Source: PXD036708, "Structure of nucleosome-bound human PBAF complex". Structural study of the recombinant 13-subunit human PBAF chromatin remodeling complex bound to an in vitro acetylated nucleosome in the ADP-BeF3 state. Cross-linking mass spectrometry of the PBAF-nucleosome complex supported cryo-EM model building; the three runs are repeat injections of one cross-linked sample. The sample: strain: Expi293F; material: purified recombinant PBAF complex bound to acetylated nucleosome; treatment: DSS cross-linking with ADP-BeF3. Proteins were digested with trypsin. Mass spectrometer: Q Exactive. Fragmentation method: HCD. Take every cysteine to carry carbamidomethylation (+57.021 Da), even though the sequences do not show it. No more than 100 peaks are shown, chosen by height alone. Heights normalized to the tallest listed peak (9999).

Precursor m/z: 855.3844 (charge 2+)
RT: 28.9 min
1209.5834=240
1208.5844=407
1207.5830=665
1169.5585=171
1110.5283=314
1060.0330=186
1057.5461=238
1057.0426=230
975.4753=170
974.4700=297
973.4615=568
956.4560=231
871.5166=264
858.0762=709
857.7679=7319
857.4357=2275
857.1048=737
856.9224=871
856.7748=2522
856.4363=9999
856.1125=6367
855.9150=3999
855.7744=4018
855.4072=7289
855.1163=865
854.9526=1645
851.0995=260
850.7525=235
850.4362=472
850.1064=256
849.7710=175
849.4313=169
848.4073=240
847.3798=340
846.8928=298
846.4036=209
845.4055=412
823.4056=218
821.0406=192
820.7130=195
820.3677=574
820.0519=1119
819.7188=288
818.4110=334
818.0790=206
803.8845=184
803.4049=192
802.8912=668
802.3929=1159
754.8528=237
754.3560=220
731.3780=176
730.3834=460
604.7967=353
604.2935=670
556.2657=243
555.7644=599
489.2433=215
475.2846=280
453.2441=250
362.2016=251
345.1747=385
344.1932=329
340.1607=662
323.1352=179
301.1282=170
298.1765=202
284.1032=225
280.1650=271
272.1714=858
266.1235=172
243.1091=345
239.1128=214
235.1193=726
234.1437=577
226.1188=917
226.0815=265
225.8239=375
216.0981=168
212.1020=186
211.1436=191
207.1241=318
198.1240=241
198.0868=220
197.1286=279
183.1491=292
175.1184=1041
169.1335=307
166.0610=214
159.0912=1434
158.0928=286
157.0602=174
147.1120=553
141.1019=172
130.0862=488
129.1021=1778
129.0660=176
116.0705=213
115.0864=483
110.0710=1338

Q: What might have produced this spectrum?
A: SDWNPHQDLQAQDR - confident

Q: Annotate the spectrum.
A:
159.0912  Imm-W
110.0710  Imm-H
175.1184  y1
604.2935  y10 2+
1207.5830  y10
555.7644  y9 2+
973.4615  y8
730.3834  y6
845.4055  y7
1208.5844  y10 isotope
604.7967  y10 2+ isotope
1110.5283  y9
974.4700  y8 isotope
158.0928  y1-NH3
556.2657  y9 2+ isotope
1209.5834  y10 2nd isotope
754.8528  y12 2+ isotope
956.4560  y8-NH3
754.3560  y12 2+
489.2433  y4
846.4036  y7 isotope
975.4753  y8 2nd isotope

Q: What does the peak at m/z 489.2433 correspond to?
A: The signal at m/z 489.2433 corresponds to y4, namely the last 4 residues (AQDR), charge 1+.

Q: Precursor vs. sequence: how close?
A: Calc. m/z 855.3850, error -0.7 ppm.